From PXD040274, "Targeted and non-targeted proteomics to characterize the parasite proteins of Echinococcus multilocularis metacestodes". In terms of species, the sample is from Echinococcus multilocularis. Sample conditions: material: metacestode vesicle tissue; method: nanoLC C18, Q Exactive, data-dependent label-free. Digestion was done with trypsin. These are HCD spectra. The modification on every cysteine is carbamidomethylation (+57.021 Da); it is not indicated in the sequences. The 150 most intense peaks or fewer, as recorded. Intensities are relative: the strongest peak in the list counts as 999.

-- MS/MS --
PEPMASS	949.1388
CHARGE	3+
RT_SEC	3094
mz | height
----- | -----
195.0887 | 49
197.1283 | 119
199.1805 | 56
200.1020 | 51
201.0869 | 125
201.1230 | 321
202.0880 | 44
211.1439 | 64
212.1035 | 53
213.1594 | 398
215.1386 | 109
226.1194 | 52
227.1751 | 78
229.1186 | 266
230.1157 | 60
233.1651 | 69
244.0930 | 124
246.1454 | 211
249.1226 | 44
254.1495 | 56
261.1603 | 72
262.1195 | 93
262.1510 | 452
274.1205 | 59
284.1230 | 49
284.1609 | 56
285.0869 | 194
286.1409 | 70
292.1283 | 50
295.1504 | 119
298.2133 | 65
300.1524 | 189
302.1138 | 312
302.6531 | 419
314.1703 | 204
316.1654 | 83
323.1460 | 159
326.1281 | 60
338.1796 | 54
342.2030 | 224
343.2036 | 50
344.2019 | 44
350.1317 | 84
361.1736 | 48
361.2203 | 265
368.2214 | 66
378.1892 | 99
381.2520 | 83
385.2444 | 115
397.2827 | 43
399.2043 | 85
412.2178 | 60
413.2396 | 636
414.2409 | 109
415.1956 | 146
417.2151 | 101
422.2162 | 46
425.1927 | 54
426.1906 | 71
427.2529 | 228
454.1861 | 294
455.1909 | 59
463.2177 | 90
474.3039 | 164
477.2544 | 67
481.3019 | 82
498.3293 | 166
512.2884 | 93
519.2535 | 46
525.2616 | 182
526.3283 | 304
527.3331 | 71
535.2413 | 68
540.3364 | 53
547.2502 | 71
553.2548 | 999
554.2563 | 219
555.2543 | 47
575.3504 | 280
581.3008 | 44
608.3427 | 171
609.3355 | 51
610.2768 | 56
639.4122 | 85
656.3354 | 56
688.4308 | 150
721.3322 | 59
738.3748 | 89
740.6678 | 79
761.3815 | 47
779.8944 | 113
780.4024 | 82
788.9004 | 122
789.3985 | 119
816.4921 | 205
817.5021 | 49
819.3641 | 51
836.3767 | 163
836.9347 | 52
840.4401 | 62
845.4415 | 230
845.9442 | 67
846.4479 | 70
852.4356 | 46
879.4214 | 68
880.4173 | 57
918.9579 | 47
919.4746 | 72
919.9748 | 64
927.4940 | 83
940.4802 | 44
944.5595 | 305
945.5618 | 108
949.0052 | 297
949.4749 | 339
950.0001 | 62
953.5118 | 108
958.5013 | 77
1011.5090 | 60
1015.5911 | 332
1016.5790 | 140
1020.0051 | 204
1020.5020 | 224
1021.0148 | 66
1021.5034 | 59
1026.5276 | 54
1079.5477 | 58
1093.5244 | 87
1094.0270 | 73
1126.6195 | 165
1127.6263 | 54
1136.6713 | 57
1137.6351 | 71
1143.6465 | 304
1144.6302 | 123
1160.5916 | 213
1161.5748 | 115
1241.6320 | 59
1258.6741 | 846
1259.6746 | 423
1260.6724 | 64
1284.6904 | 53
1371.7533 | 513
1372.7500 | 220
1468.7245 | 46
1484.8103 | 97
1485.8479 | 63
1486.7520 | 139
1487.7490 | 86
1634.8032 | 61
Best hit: GAGHMVPADKPVPAFTLFSDFLWDLN [confident]
Mods: none | Calculated monoisotopic mass: 2844.3945 Da | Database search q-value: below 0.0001 | Protein: Carboxypeptidase (EmuJ_000170200, A0A087VZN2) | Order taken from the database: G1-H4, P7-D9, K10-V12, P13-F15, F18-D20, F21-L22, L25-N26
Assignments: 229.12 is y2-NH3, 246.15 is y2, 284.12 is internal PAD, 295.15 is a4, 316.17 is internal PAF, 323.15 is b4, 326.13 is internal GHM, 350.13 is internal FSD, 361.17 is y3, 399.20 is internal MVPA, 412.22 is internal PADK, 415.20 is internal LWD, 417.22 is internal PAFT, 425.19 is internal GHMV, 426.19 is a5, 454.19 is b5, 455.19 is b5 iso1, 463.22 is internal LFSD, 512.29 is internal PVPAF, 525.26 is a6, 535.24 is b6-H2O, 547.25 is y4, 553.25 is b6, 554.26 is b6 iso1, 555.25 is b6 iso2, 608.34 is internal PADKPV, 738.37 is b15^2+, 779.89 is b16-H2O^2+, 780.40 is b16-H2O^2+ iso1, 788.90 is b16^2+, 789.40 is b16^2+ iso1, 836.38 is b9, 836.93 is b17-NH3^2+, 845.44 is b17^2+, 845.94 is b17^2+ iso1, 846.45 is b17^2+ iso2, 1020.01 is b20^2+, 1020.50 is b20^2+ iso1, 1160.59 is b12